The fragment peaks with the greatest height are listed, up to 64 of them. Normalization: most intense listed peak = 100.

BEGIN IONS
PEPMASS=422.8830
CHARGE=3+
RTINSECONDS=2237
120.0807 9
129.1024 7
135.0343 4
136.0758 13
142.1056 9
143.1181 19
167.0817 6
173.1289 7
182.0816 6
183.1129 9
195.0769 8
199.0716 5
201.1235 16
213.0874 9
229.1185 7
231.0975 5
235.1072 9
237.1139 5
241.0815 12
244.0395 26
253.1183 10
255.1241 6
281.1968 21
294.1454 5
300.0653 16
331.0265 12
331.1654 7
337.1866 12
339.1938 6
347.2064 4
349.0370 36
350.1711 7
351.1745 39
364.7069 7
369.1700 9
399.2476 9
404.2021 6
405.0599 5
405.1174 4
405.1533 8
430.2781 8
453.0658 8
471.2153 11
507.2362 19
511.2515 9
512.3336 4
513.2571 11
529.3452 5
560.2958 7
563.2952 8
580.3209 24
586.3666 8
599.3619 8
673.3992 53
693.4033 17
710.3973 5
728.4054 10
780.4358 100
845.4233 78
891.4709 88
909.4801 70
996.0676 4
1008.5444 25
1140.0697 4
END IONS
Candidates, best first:
1. EEVESLNRKY | 0.99
Mods: none
Elemental formula: C54H87N15O20
Mass error: +1.6 ppm
Intensity explained: 39%
Bond coverage: 6 of 9
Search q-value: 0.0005
Protein match: Integrator complex subunit 7 (INTS7, Q9NVH2)
Neutral mass: 1265.627 Da
Residues the ladder does not order: N7-K9
Assigned peaks: 182.0816 (y1); 580.3209 (y4); 693.4033 (y5); 347.2064 (y5²⁺); 780.4358 (y6); 909.4801 (y7); 1008.5444 (y8); 563.2952 (y4-NH3); 891.4709 (y7-H2O); 560.2958 (y9-H2O²⁺); 241.0815 (b2-H2O); 231.0975 (a2); 399.2476 (int. NRK); 512.3336 (int. LNRK); 136.0758 (imm(Y))

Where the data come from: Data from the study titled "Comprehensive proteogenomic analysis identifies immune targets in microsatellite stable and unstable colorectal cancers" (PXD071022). Source organism: Homo sapiens. Sample details: material: primary tumor tissue (sigmoid colon); clinical group: colon adenocarcinoma; extract: HLA class I peptides (W6/32 immunoprecipitation). Enzyme field: none; sample not digested. Recorded on Orbitrap Ascend.